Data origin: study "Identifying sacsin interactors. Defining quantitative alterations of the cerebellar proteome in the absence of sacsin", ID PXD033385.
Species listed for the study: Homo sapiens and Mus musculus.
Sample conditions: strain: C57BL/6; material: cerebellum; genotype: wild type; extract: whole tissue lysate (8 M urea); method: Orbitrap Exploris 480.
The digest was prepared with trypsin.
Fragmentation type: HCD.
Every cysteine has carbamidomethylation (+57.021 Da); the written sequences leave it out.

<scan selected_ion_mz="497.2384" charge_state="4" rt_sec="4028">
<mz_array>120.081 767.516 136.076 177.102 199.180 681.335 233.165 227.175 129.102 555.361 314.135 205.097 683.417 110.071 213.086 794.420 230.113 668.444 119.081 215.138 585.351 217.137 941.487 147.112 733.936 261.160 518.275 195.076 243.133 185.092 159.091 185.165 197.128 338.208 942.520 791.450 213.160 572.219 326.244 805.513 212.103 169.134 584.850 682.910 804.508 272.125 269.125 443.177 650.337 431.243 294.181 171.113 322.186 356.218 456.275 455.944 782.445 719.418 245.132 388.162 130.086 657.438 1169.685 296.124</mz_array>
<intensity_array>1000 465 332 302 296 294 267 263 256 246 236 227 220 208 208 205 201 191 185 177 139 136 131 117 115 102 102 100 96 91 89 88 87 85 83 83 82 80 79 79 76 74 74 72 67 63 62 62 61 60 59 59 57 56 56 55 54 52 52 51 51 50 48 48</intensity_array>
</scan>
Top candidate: TQPTDEEMLFIYSHFK, probability 0.99
PTMs: none
Formula: C91H132N20O28S
Theoretical neutral mass: 1984.9241 Da
Explained intensity: 41%
Backbone bonds with an ion: 8 of 15
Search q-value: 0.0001
Matched peaks: y(1) at 147.112, y(2) at 294.181, y(3) at 431.243, y(4) at 518.275, y(5) at 681.335, y(6) at 794.420, y(7) at 941.487, b(2) at 230.113, y(1)-H2O at 129.102, y(1)-NH3 at 130.086, b(2)-H2O at 212.103, b(2)-NH3 at 213.086, PTD-H2O internal at 296.124, PTD internal at 314.135, YSH internal at 388.162, PTDE internal at 443.177, PTDEE internal at 572.219, imm. H at 110.071, imm. F at 120.081, imm. Y at 136.076